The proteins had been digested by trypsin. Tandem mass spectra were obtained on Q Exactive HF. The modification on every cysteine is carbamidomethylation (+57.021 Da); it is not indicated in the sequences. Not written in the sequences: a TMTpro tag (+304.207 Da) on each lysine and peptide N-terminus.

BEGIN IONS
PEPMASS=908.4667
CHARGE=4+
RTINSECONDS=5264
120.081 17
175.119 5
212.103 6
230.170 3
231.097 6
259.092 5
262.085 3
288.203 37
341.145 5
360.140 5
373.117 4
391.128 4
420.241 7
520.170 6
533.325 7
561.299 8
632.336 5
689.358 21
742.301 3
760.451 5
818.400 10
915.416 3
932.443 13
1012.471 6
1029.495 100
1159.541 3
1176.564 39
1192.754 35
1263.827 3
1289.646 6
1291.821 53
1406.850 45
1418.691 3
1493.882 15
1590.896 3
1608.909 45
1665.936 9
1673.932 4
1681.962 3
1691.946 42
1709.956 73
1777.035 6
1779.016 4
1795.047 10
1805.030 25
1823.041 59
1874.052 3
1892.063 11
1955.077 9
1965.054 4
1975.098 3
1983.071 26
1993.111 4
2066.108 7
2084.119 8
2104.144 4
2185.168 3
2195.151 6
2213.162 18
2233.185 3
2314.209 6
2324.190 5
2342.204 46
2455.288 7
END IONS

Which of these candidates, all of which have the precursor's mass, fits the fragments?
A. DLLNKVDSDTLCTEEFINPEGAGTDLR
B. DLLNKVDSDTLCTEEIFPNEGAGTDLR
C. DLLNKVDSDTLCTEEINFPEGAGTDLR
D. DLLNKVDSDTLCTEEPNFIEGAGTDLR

Answer B: DLLNKVDSDTLCTEEIFPNEGAGTDLR.

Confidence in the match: 0.99
Peak labels:
F immonium	120.081
y1	175.119
PN internal	212.103
TE internal	231.097
EE internal	259.092
CT internal	262.085
y2	288.203
PNE internal	341.145
TEE internal	360.140
CTE-H2O internal	373.117
CTE internal	391.128
b1	420.241
CTEE internal	520.170
b2	533.325
y5	561.299
y6	632.336
y7	689.358
b4	760.451
y8	818.400
y9-NH3	915.416
y9	932.443
y10-NH3	1012.471
y10	1029.495
y11-NH3	1159.541
y11	1176.564
b5	1192.754
a6	1263.827
y12	1289.646
b6	1291.821
b7	1406.850
y13	1418.691
b8	1493.882
b9-H2O	1590.896
b9	1608.909
a10	1681.962
b10-H2O	1691.946
b10	1709.956
a11	1795.047
b11-H2O	1805.030
b11	1823.041
a12	1955.077
b12-H2O	1965.054
b12	1983.071
b13-H2O	2066.108
b13	2084.119
a14	2185.168
b14-H2O	2195.151
b14	2213.162
a15	2314.209
b15-H2O	2324.190
b15	2342.204
b16	2455.288